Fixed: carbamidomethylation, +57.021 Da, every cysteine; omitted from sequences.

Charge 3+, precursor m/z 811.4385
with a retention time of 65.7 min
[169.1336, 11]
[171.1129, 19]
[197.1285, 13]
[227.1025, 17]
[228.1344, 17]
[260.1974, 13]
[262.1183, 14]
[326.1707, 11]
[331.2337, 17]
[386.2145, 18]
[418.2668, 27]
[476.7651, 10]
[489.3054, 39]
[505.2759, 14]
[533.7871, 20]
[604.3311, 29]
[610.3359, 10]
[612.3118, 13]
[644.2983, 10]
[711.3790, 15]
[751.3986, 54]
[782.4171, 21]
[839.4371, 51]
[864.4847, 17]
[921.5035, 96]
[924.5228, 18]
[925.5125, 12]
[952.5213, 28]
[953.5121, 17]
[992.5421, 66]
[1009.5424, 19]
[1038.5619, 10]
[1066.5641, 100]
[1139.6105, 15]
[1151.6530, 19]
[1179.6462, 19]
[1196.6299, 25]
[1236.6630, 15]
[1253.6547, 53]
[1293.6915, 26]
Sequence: TQRPEVAGLGGLGGFAGLFDASALK
Estimated confidence: 0.99
Not ruled out: -
Chemical formula: C109H174N30O33
Calculated monoisotopic mass: 2431.2860 Da
Precursor mass error: +3.2 ppm
Cleavages seen: 20 of 24
Protein match: Phosphoribosylformylglycinamidine cyclo-ligase (purM, A0ABY6I8B9)
Protein positions: 42-66
Protein's organism: Streptomyces peucetius
Observed mass: 2431.294 Da
Stretches of unproven order: T1-R3, P4-E5, L24-K25
Peak assignments:
260.20: y2
331.23: y3
418.27: y4
489.31: y5
604.33: y6
751.40: y7
864.48: y8
921.50: y9
992.54: y10
1139.61: y11
1196.63: y12
1253.65: y13
386.21: b3
612.31: b5
711.38: b6
782.42: b7
839.44: b8
952.52: b9
476.77: b9^2+
1009.54: b10
505.28: b10^2+
1066.56: b11
533.79: b11^2+
1179.65: b12
1236.66: b13
1293.69: b14
924.52: a9
1151.65: a12
171.11: int VA
227.10: int PE
228.13: int VAG
262.12: int GGF
326.17: int PEV

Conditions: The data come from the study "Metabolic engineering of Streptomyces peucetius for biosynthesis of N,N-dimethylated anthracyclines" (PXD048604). The sample was taken from Streptomyces peucetius subsp. caesius. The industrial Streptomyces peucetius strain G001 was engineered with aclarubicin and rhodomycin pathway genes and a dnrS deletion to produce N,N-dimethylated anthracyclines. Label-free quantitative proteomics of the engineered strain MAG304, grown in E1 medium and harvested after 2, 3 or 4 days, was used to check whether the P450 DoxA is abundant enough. Cleaved with trypsin. Note that the data were acquired on Q Exactive HF with HCD fragmentation.